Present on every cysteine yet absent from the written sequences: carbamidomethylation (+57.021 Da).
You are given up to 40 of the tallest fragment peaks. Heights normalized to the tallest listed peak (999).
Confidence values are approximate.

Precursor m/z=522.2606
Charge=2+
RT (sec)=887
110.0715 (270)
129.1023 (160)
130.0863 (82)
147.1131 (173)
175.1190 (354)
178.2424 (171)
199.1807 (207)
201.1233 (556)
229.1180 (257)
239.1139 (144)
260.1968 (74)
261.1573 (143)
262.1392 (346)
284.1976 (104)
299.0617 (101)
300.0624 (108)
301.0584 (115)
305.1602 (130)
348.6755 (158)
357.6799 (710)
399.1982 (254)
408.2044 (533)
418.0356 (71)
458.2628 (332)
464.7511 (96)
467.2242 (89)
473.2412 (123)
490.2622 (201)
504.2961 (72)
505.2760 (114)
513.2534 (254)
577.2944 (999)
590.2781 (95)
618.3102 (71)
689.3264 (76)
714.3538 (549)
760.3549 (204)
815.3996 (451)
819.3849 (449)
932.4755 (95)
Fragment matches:
175.12,y1 +R
490.26,y4 +SVE
577.29,y5 +S
714.35,y6 +H
357.68,y6²⁺
815.40,y7 +T
408.20,y7²⁺
464.75,y8²⁺ +L
229.12,b2 +DL
467.22,b4 +TH
348.68,y6-H2O²⁺
399.20,y7-H2O²⁺
201.12,a2
513.25,p-H2O²⁺
239.11,int. TH
110.07,Imm-H
Match: DLTHSSVER (near certain)
PTMs: none | Matched intensity: 62% | Cleavages seen: 6 of 8 | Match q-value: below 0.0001 | Precursor neutral mass: 1042.507 Da | Residues whose order the peaks leave open: S6-E8

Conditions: The biological source of the sample is Moorella thermoacetica ATCC 39073. Conditions of this sample: strain: ATCC 39073. Peptides were produced with trypsin as the protease. Fragmentation was carried out by HCD, with Orbitrap Fusion Lumos as the instrument.